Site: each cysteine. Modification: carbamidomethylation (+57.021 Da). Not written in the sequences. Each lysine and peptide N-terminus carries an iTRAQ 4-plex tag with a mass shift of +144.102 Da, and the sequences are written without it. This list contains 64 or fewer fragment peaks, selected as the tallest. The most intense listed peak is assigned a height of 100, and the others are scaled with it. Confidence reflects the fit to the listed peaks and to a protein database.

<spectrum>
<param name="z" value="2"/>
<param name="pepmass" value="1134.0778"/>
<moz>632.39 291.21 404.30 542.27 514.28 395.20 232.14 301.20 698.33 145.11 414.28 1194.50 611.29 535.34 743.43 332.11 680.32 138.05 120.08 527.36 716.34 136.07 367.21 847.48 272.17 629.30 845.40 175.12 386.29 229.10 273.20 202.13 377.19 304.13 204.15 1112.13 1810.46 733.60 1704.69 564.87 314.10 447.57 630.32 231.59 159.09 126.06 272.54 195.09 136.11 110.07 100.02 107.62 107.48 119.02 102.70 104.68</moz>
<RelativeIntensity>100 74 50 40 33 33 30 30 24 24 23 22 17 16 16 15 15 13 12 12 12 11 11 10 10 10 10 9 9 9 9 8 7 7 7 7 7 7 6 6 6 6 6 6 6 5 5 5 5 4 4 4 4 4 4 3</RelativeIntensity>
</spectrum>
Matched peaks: 120.08 = imm F, 136.07 = imm Y, 145.11 = whole tag, 204.15 = a(1), 229.10 = internal PM, 232.14 = b(1), 273.20 = y(1)-H2O, 291.21 = y(1), 314.10 = internal TDD-H2O, 332.11 = internal TDD, 367.21 = a(2), 377.19 = b(2)-H2O, 386.29 = y(2)-H2O, 395.20 = b(2), 404.30 = y(2), 514.28 = a(3), 535.34 = y(3), 542.27 = b(3), 611.29 = b(4)-H2O, 629.30 = b(4), 632.39 = y(4), 698.33 = b(5)-H2O, 716.34 = b(5), 743.43 = y(5)-NH3, 845.40 = b(6)-H2O, 847.48 = y(6), 1194.50 = b(9)
Best candidate: SYFSSFTDDIISQPMLK
Confidence in the match: 0.99
Competing matches: none found
Modified residues: only the fixed ones
Elemental formula: C98[13C]6H159N21[15N]2O31S
Theoretical neutral mass: 2266.1435 Da
Precursor error: -1.1 ppm
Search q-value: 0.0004
Residues whose order the peaks leave open: F6-D9, S12-Q13

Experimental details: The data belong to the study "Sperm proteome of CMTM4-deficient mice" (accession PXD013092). The sample was taken from Mus musculus. Recorded for this sample: material: sperm; itraq mix: Cmtm4 knockout and wild type. Proteins were digested with trypsin. The peptides were measured on Q Exactive.